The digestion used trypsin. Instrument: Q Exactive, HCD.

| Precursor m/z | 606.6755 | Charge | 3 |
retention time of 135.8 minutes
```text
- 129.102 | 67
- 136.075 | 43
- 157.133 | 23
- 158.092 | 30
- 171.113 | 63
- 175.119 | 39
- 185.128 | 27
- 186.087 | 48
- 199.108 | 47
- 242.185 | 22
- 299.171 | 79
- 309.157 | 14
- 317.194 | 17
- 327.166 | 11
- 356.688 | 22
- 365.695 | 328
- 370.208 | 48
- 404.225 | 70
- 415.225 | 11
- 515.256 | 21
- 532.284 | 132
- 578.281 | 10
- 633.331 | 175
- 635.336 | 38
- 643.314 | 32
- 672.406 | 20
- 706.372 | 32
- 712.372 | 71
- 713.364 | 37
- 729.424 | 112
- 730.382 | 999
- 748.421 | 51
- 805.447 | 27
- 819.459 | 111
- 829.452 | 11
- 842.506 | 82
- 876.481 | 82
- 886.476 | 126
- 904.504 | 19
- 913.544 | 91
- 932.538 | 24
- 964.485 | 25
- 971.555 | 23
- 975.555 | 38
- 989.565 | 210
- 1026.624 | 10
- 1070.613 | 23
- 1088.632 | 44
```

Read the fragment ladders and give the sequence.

The neutral mass of the precursor (m/z 606.6755, 3+) is 1817.005 Da.

We read the y series from the C-terminus, starting from water plus a proton (19.018):
y1 175.119: +156.101 = R
y3 317.194: +142.075 = a gap consistent with A + A
y4 404.225: +87.031 = S
y5 532.284: +128.059 = Q
y6 633.331: +101.047 = T
y7 730.382: +97.051 = P
y8 829.452: +99.070 = V
y9 886.476: +57.024 = G
Difference between MH+ and the last y ion: 931.54 = an unassigned stretch

b ions read from the N-terminal end; the starting point is a proton (1.007):
b2 242.185: +241.178 = possibly K + L/I (order not shown)
b(n) 635.336: +393.151 = an unassigned stretch
b(n) 748.421: +113.085 = L/I
b(n) 819.459: +71.038 = A
b(n) 932.538: +113.079 = L/I
b(n) 989.565: +57.027 = G
b(n) 1088.632: +99.067 = V

Result: {241.178}{393.151}LALGVPTQS{142.075}R, incomplete where a mass is shown. Each L may be isoleucine.

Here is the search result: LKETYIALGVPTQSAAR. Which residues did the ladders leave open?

LK weighs 241.179, for the gap of 241.178.
ETY weighs 393.154, for the gap of 393.151.
AA weighs 142.074, for the gap of 142.075.
The whole peptide comes to 1817.005 Da, against 1817.005 measured.

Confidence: 99%
Annotation:
175.119 → y_1 +R
317.194 → y_3 +AA
404.225 → y_4 +S
532.284 → y_5 +Q
633.331 → y_6 +T
730.382 → y_7 +P
365.695 → y_7++
829.452 → y_8 +V
415.225 → y_8++
886.476 → y_9 +G
242.185 → b_2 +LK
635.336 → b_5 +ETY
748.421 → b_6 +I
819.459 → b_7 +A
932.538 → b_8 +L
989.565 → b_9 +G
1088.632 → b_10 +V
158.092 → y_1-NH3
515.256 → y_5-NH3
712.372 → y_7-H2O
713.364 → y_7-NH3
356.688 → y_7-H2O++
971.555 → b_9-H2O
157.133 → internal-IA-CO
171.113 → internal-LG
185.128 → internal-IA
199.108 → internal-PT
309.157 → internal-PTQ-H2O
327.166 → internal-PTQ
136.075 → imm. Y